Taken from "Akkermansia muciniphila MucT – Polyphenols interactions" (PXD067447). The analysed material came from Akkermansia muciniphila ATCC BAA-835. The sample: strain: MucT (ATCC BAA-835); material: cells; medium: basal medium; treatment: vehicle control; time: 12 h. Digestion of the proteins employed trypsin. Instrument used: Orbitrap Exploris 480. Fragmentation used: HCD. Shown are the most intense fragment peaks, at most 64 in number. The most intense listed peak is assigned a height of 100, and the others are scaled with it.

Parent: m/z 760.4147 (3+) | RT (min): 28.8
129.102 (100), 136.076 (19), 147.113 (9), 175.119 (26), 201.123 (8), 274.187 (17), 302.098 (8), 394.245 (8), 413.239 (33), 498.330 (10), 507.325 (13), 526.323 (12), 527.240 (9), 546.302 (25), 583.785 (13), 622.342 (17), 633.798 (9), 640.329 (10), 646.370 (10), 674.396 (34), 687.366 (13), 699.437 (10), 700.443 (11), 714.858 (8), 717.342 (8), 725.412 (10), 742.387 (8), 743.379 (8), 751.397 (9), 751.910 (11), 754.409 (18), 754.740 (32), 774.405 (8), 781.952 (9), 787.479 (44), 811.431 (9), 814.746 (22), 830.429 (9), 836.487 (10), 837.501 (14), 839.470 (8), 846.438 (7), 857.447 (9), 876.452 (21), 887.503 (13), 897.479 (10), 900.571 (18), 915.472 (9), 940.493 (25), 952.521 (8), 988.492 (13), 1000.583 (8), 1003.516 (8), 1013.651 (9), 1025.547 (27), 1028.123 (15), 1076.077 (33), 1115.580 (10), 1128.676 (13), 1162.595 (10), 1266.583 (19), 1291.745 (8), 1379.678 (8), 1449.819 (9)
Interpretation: KTGLSDDISAYDLILKNKER, very strong, 99%
Chemical formula: C99H167N27O34
Calculated monoisotopic mass: 2278.2169 Da
Precursor error: +2.4 ppm
Intensity explained: 49%
Bond coverage: 14 of 19
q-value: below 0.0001
Source protein: Type III restriction protein res subunit (Amuc_1522, B2ULF6)
Position in protein: 494-513
Precursor neutral mass: 2278.222 Da
Order not fixed by the main ion series: G3-L4, S5-D6, S9-A10, N17-E19
Explained peaks: 136.076 [imm Y], 175.119 [y1], 201.123 [LS internal], 394.245 [y6^2+], 498.330 [y8-H2O^2+], 507.325 [y8^2+], 546.302 [y4], 633.798 [b12^2+], 646.370 [y10^2+], 674.396 [y5], 717.342 [b7], 725.412 [y12^2+], 754.409 [parent-H2O^3+], 754.740 [parent-NH3^3+], 781.952 [y13^2+], 787.479 [y6], 830.429 [b8], 839.470 [y14^2+], 900.571 [y7], 940.493 [y16^2+], 988.492 [b10], 1013.651 [y8], 1025.547 [y18^2+], 1076.077 [y19^2+], 1128.676 [y9], 1266.583 [b12], 1291.745 [y10], 1379.678 [b13], 1449.819 [y12]